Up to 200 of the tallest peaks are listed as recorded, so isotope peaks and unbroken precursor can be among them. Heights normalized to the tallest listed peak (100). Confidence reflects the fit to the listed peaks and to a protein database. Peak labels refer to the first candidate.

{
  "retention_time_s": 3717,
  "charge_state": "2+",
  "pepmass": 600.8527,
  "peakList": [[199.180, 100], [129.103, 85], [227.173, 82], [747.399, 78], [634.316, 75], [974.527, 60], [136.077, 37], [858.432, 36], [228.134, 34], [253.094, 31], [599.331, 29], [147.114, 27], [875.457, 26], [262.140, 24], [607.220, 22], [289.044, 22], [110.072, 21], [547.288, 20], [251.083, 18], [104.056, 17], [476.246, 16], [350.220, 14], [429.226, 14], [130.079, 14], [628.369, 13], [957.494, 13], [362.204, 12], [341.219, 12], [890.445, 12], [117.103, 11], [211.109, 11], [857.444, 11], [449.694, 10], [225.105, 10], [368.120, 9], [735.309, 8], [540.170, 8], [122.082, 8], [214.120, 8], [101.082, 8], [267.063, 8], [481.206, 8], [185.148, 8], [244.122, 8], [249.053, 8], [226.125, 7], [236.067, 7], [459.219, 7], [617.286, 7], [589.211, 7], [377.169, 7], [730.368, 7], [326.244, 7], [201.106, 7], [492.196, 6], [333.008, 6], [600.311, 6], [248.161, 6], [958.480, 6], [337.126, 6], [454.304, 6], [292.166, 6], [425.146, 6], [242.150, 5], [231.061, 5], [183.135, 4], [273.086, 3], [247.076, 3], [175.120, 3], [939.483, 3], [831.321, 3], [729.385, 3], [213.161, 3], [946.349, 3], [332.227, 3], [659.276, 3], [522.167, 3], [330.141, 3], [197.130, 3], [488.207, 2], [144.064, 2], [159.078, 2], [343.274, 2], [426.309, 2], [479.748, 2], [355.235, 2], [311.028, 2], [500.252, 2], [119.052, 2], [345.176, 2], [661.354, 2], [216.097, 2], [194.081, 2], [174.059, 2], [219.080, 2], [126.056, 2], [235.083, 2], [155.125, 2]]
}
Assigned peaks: y1-H2O = 129.103 | y1 = 147.114 | internal SA = 159.078 | a2 = 199.180 | internal IV = 213.161 | internal NT = 216.097 | b2 = 227.173 | internal VQ = 228.134 | internal QL = 242.150 | y2 = 248.161 | b3 = 326.244 | internal NNT = 330.141 | internal IVQ = 341.219 | y3-NH3 = 345.176 | y3 = 362.204 | a4 = 426.309 | y8-H2O^2 = 429.226 | b4 = 454.304 | y4-NH3 = 459.219 | y4 = 476.246 | y5 = 547.288 | y6-NH3 = 617.286 | y6 = 634.316 | y7-H2O = 729.385 | y7-NH3 = 730.368 | y7 = 747.399 | y8-H2O = 857.444 | y8-NH3 = 858.432 | y8 = 875.457 | y9-NH3 = 957.494 | y9 = 974.527
Candidate sequences: {"LIVQLSANNTK": "99%"}
Modified residues: none
Elemental formula: C52H93N15O17
Theoretical neutral mass: 1199.6874 Da
Precursor error: +2.9 ppm
Matched intensity: 58%
Protein: KOW domain-containing protein (GSPATT00023145001, A0E3V5)
Position in protein: 583-593
Organism: Paramecium tetraurelia
Observed mass: 1199.691 Da
Specificity: one end was not made by the enzyme

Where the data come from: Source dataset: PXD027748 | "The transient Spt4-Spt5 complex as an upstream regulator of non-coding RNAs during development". Sample source (organism): Paramecium tetraurelia. The peptides come from proteins digested with trypsin. Note that the instrument was Q Exactive.